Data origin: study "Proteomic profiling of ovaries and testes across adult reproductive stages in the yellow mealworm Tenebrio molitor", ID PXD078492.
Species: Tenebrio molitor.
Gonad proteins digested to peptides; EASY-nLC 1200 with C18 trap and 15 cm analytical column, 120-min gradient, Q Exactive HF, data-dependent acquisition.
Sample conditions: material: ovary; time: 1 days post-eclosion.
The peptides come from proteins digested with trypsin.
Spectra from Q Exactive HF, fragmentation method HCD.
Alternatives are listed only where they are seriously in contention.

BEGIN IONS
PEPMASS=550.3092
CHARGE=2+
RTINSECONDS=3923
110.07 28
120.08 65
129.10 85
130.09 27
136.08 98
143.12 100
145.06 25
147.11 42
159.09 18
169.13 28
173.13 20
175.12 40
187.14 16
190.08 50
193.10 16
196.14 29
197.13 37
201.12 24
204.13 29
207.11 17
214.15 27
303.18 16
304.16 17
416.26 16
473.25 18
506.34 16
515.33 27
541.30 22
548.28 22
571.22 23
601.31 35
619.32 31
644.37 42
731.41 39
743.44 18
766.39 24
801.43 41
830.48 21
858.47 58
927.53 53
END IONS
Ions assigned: 175.12 [y1], 214.15 [a2], 303.18 [y3], 416.26 [y4], 515.33 [y5], 541.30 [p-H2O 2+], 644.37 [y6], 743.44 [y7], 858.47 [y8]
Peptide call: QIDVEVIGAR
Est. probability: 0.99
Modifications: none
Monoisotopic mass: 1098.6033 Da
Mass error: +0.5 ppm
Intensity explained: 20%
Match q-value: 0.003
Protein: Actin depolymerizing factor (A0A678P951)
Location: 36-45